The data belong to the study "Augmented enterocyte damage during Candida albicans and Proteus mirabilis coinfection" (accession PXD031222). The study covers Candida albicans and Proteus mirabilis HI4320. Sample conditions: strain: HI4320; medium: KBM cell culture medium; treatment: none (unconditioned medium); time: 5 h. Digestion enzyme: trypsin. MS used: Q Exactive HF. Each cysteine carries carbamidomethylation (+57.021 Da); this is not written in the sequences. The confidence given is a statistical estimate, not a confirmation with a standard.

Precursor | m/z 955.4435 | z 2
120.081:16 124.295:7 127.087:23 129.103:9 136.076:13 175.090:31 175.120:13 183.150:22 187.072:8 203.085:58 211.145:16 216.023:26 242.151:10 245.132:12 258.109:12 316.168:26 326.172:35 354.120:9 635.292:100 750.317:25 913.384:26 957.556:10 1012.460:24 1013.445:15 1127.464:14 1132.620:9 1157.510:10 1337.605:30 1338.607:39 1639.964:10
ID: AMLAGEPIDVYN[Deamidated]GGNMTR
Est. probability: 99%
Calculated monoisotopic mass: 1908.8710 Da; Explained intensity: 78%; Backbone bonds with an ion: 9 of 17; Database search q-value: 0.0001; Neutral mass: 1908.872 Da; Order not fixed by the main ion series: A1-M2, A4-E6, P7-I8, G13-T17
Annotated peaks: Y immonium at 136.076, a2 at 175.090, y1 at 175.120, internal PI-CO at 183.150, internal GE at 187.072, b2 at 203.085, internal PI at 211.145, internal LAG at 242.151, internal ML at 245.132, internal AGE at 258.109, b3 at 316.168, internal PID at 326.172, y6 at 635.292, y7 at 750.317, y8 at 913.384, y9 at 1012.460, y10 at 1127.464, y12 at 1337.605, y12 iso1 at 1338.607